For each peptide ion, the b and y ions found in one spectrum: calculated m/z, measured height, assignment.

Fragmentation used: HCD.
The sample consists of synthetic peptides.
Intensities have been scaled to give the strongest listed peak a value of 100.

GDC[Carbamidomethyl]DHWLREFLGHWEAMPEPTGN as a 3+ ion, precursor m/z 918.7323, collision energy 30
[1005.439,100] b16++
[388.183,100] y4
[969.921,70] b15++
[1070.959,53] b17++
[1184.007,39] b19++
[812.360,29] b13++
[905.399,25] b14++
[133.061,21] y1
[190.082,20] y2
[173.056,20] b2
[614.278,20] y6
[291.130,13] y3
[1119.486,9] b18++
[1623.712,8] b13
[585.243,7] b9++

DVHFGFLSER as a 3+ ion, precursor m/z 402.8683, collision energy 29
[391.194,100] y3
[556.251,28] b5
[504.278,24] y4
[175.119,22] y1
[352.162,21] b3
[352.164,21] b6++
[703.320,20] b6
[304.162,10] y2
[499.230,7] b4
[196.100,3] y3++
[252.642,2] y4++
[708.367,2] y6
[855.436,2] y7
[651.346,1] y5

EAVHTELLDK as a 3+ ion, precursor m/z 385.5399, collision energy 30
[262.140,100] y2
[375.224,72] y3
[147.113,62] y1
[428.232,43] y7++
[488.308,25] y4
[718.398,23] y6
[477.766,10] y8++
[513.285,9] y9++
[188.116,6] y3++
[617.350,5] y5
[855.457,4] y7
[538.262,3] b5

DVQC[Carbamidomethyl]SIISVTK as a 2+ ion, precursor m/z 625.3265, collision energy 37
[434.261,100] y4
[248.160,89] y2
[547.345,70] y5
[215.103,49] b2
[747.461,43] y7
[907.492,36] y8
[147.113,31] y1
[347.229,25] y3
[660.429,18] y6
[1035.550,10] y9
[503.192,4] b4
[454.250,1] y8++

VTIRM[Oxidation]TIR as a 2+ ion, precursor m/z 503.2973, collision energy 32
[175.119,100] y1
[201.123,25] b2
[288.203,23] y2
[831.476,14] b7
[718.392,10] b6
[470.309,8] b4
[389.251,8] y3
[536.286,6] y4
[403.239,4] y6++
[359.699,3] b6++
[617.344,2] b5
[416.241,1] b7++

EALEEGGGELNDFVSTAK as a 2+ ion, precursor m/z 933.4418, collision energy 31
[406.230,100] y4
[1294.627,94] y13
[314.171,69] b3
[201.087,63] b2
[881.436,47] y8
[1423.670,46] y14
[994.520,45] y9
[1237.606,40] y12
[505.298,34] y5
[443.214,34] b4
[652.366,34] y6
[767.393,28] y7
[1180.584,27] y11
[218.150,23] y2
[1123.563,18] y10
[319.198,18] y3
[147.113,15] y1
[572.256,13] b5
[872.363,10] b9
[743.321,7] b8
[629.278,7] b6
[1552.713,6] y15

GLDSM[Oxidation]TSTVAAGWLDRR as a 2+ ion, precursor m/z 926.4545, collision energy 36
[331.220,100] y2
[175.119,68] y1
[616.331,40] y11++
[286.140,23] b3
[783.888,21] y14++
[171.113,10] b2
[572.815,8] y10++
[666.855,7] y12++
[373.172,7] b4

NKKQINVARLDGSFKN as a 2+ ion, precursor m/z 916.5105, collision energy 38
[1220.638,100] y11
[243.145,89] b2
[1333.722,86] y12
[1461.781,70] y13
[261.156,70] y2
[612.383,55] b5
[499.299,40] b4